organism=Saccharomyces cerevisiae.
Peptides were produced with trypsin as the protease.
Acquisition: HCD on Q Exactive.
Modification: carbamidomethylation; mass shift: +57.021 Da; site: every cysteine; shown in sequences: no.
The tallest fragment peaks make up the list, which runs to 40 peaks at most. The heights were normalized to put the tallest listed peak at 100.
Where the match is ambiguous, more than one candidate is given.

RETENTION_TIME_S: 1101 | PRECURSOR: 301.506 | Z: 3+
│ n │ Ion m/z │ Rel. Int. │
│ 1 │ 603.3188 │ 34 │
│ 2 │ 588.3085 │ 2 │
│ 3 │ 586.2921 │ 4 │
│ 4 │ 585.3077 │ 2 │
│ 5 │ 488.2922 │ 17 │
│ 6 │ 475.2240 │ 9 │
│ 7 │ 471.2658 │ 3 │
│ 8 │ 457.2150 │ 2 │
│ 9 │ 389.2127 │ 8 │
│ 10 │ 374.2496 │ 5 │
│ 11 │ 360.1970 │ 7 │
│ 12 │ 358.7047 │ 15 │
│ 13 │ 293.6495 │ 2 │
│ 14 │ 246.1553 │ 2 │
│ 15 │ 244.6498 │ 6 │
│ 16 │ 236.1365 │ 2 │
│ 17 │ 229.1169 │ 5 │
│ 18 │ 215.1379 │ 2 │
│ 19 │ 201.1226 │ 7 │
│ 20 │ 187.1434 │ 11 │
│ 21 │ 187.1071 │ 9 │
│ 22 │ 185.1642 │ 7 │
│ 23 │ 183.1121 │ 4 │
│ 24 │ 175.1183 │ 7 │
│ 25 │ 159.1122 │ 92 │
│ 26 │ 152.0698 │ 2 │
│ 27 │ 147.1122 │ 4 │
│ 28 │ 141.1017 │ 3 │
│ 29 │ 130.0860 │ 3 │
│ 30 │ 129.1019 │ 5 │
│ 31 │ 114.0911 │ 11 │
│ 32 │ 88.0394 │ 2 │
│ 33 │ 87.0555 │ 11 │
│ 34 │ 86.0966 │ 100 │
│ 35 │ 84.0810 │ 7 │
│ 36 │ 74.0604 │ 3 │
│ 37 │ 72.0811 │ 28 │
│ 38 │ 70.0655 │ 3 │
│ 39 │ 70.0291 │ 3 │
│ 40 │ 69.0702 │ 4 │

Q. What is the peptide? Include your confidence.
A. SVIDNARK (prob. 99%)

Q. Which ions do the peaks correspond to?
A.
147.1122: y1
74.0604: y1++
374.2496: y3
488.2922: y4
244.6498: y4++
603.3188: y5
358.7047: y6++
187.1071: b2
129.1019: y1-H2O
130.0860: y1-NH3
471.2658: y4-NH3
236.1365: y4-NH3++
585.3077: y5-H2O
586.2921: y5-NH3
293.6495: y5-NH3++
159.1122: a2
201.1226: int(ID-CO)
229.1169: int(ID)
457.2150: int(DNAR)
72.0811: imm(V)
84.0810: imm(K-NH3)
86.0966: imm(L/I)
87.0555: imm(N)
88.0394: imm(D)